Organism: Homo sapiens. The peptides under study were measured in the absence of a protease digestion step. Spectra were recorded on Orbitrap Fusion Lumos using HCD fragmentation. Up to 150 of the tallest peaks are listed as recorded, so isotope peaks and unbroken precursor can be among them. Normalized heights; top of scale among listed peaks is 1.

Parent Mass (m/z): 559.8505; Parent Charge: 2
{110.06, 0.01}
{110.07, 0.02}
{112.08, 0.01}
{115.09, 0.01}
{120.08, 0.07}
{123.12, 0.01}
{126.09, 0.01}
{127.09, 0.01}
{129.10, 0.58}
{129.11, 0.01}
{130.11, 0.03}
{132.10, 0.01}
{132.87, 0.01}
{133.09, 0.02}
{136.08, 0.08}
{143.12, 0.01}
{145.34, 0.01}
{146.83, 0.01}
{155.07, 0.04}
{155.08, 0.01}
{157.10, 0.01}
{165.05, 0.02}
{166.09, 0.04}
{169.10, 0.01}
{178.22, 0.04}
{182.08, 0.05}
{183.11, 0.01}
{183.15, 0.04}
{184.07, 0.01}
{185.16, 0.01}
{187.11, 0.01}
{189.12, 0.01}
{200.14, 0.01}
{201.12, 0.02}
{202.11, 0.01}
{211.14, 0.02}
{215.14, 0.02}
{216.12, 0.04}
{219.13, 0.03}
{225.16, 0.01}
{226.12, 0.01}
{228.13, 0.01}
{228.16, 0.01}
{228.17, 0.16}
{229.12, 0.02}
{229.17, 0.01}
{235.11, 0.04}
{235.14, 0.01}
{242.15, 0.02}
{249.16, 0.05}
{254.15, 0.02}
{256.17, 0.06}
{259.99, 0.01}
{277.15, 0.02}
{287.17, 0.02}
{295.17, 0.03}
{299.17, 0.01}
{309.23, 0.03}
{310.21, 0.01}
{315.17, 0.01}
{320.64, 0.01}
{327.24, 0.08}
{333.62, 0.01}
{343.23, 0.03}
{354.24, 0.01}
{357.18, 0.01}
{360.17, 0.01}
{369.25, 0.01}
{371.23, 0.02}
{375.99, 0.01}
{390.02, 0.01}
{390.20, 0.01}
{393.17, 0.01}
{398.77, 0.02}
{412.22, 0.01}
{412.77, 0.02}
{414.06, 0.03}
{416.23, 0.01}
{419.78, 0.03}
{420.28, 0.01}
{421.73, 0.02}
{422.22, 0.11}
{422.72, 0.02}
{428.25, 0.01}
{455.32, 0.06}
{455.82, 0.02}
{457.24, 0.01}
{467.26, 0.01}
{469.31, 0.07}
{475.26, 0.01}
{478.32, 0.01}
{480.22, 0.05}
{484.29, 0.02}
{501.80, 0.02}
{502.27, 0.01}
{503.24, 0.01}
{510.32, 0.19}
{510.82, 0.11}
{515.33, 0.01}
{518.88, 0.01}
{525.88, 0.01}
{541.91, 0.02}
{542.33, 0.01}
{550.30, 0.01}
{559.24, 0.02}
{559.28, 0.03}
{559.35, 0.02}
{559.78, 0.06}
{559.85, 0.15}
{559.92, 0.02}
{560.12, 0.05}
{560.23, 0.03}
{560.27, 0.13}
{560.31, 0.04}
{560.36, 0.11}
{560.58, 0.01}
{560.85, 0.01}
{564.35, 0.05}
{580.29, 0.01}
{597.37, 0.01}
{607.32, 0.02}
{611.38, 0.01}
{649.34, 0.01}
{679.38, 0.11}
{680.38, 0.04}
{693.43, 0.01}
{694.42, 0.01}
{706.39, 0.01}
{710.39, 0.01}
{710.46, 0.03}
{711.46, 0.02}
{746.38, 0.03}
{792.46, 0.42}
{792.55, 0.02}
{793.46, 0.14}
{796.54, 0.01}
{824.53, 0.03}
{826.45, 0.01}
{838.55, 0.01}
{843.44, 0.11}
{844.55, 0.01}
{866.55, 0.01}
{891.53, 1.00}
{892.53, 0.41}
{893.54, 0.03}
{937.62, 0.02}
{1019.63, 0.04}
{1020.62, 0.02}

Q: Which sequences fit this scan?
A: VKVIDRILY, 0.99

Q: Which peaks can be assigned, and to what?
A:
891.53  y7
792.46  y6
892.53  y7 isotope
510.32  y8^2+
228.17  b2
559.85  p^2+
793.46  y6 isotope
510.82  y8^2+ isotope
679.38  y5
327.24  b3
136.08  imm. Y
469.31  b8^2+
182.08  y1
564.35  y4
680.38  y5 isotope
1019.63  y8
824.53  b7
295.17  y2
893.54  y7 2nd isotope
309.23  b3-H2O
277.15  y2-H2O
501.80  y8-NH3^2+
1020.62  y8 isotope
412.77  b7^2+
937.62  b8
229.12  internal ID
484.29  internal VIDR
211.14  b2-NH3
201.12  internal ID-CO
694.42  b6-NH3
796.54  a7
310.21  b3-NH3
229.17  b2 isotope

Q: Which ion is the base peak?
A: m/z 891.53 represents y7, namely the last 7 residues (VIDRILY), charge 1+.